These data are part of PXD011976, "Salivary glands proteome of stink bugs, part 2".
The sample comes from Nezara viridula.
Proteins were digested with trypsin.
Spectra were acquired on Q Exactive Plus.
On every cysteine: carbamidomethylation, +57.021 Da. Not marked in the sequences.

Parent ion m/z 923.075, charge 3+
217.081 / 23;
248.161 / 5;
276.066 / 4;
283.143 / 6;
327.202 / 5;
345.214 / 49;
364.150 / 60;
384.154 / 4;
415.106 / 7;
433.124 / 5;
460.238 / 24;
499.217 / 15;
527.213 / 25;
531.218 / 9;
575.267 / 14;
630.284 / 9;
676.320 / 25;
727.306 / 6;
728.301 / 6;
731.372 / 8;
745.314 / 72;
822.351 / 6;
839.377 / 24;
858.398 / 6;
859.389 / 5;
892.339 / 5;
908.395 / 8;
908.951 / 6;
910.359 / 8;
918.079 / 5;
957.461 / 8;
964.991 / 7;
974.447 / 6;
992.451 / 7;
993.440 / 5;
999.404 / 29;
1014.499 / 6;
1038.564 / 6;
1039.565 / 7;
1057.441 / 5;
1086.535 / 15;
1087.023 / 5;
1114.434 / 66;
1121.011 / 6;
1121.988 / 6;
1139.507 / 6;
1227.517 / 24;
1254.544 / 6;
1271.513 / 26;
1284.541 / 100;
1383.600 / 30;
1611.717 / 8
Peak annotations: [(217.08, "b2"), (248.16, "y2"), (276.07, "internal-DC"), (327.20, "y3-H2O"), (345.21, "y3"), (364.15, "b3"), (460.24, "y4"), (499.22, "a4"), (527.21, "b4"), (531.22, "internal-PGDNF"), (575.27, "y5"), (630.28, "internal-PGDNFV"), (676.32, "y6"), (822.35, "y7-NH3"), (839.38, "y7"), (892.34, "b8-H2O"), (910.36, "b8"), (999.40, "y8"), (1114.43, "y9"), (1121.01, "y20++"), (1227.52, "y10"), (1271.51, "b11"), (1284.54, "y11"), (1383.60, "y12"), (1611.72, "y14")]
Matches:
1. TDFYPGDNFVDIVGLDCYTDDPTK (very high)
Modified residues: only the fixed ones
Chemical formula: C123H175N27O44S
Theoretical neutral mass: 2766.2007 Da
Intensity explained: 71%
Bonds covered: 17 of 23
From protein: GH26 domain-containing protein (NEZAVI_LOCUS680, A0A9P0H1T7)
Taxon: Nezara viridula
Precursor neutral mass: 2766.203 Da